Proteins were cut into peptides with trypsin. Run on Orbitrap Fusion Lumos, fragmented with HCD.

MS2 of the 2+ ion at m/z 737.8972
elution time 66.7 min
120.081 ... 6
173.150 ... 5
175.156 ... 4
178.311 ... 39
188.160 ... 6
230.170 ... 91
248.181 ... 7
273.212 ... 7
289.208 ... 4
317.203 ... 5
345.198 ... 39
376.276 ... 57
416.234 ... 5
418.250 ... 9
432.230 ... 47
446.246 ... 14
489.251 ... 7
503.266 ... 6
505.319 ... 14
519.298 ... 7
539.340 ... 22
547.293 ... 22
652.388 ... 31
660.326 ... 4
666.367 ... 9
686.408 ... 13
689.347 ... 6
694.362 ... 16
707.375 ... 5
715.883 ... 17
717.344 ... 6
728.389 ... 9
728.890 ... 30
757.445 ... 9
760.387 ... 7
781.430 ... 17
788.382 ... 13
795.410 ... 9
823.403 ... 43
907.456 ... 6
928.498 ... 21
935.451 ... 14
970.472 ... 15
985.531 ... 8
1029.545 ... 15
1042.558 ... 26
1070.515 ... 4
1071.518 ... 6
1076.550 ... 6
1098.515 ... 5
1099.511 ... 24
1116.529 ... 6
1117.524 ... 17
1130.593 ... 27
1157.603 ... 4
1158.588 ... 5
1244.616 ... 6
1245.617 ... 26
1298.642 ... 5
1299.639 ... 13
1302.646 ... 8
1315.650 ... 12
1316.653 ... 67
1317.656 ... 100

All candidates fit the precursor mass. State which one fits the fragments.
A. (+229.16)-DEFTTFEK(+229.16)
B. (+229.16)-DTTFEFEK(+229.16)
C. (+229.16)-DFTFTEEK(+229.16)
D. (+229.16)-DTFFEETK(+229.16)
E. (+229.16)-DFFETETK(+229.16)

Answer: B ((+229.16)-DTTFEFEK(+229.16)). The matched b and y ions number 8 for A, 14 for B, 6 for C, 6 for D and 4 for E.

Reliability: 0.99
Peak assignments: 230.170 -> intact tag, 376.276 -> y1, 823.403 -> b5, 345.198 -> b1, 652.388 -> y3, 728.890 -> prec-H2O++, 1130.593 -> y7, 1099.511 -> b7, 547.293 -> b3, 928.498 -> y5, 781.430 -> y4, 694.362 -> b4, 970.472 -> b6, 1029.545 -> y6, 505.319 -> y2, 446.246 -> b2, 418.250 -> a2, 795.410 -> a5, 666.367 -> a4, 519.298 -> a3, 1071.518 -> a7, 120.081 -> imm F, 317.203 -> a1
Probable co-eluting peptide: (+229.16)-SDGPMAFYK(+229.16) (2+), giving 432.230 -> b2, 489.251 -> b3, 539.340 -> y2, 686.408 -> y3, 717.344 -> b5, 757.445 -> y4, 788.382 -> b6, 935.451 -> b7, 1042.558 -> y7, 1098.515 -> b8